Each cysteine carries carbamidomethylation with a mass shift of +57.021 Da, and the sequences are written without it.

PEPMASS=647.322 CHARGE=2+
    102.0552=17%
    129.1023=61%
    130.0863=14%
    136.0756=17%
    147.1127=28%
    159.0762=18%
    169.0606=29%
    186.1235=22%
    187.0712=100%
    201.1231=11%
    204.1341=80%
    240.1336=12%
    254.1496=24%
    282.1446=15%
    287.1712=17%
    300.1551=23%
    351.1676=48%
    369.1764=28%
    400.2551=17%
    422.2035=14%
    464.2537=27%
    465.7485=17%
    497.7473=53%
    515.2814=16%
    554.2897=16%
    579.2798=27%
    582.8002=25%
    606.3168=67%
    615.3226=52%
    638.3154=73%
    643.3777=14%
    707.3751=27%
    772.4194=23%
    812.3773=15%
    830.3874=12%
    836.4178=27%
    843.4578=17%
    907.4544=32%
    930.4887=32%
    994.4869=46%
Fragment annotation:
y(1) +K 147.1127
y(2) +G 204.1341
y(3) +M(ox) 351.1676
y(4) +L 464.2537
y(5) +D 579.2798
y(6) +K 707.3751
y(7) +E 836.4178
y(8) +A 907.4544
y(9) +S 994.4869
y(9)²⁺ 497.7473
y(10)²⁺ +L 554.2897
y(11)²⁺ +G 582.8002
b(2) +EG 187.0712
b(3) +L 300.1551
b(8) 830.3874
y(1)-H2O 129.1023
y(1)-NH3 130.0863
y(2)-H2O 186.1235
y(3)-CH4SO 287.1712
y(4)-CH4SO 400.2551
y(5)-CH4SO 515.2814
y(6)-CH4SO 643.3777
y(7)-CH4SO 772.4194
y(8)-CH4SO 843.4578
y(9)-CH4SO 930.4887
y(9)-CH4SO²⁺ 465.7485
b(2)-H2O 169.0606
b(3)-H2O 282.1446
b(4)-H2O 369.1764
b(8)-H2O 812.3773
a(1) 102.0552
a(2) 159.0762
p-CH4SO²⁺ 615.3226
p-H2O²⁺ 638.3154
internal LS 201.1231
Candidate: EGLSAEKDLM(ox)GK, confident
Modified residues: oxidation on M10 | Bond coverage: 11 of 11 | Source protein: Histidine--tRNA ligase (hisS, A3DF35) | Location: 352-363 | Protein's organism: Acetivibrio thermocellus | Observed mass: 1292.629 Da

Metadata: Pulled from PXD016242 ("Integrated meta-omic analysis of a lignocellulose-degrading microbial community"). Conditions of this sample: organism: SEM1b microbial consortium (Ruminiclostridium thermocellum, Coprothermobacter proteolyticus, Methanothermobacter thermautotrophicus and others); material: cells from culture; medium: spruce cellulose medium; time: 23 h. Enzyme: trypsin. The peptide ions were fragmented by HCD; the mass spectrometer was Q Exactive.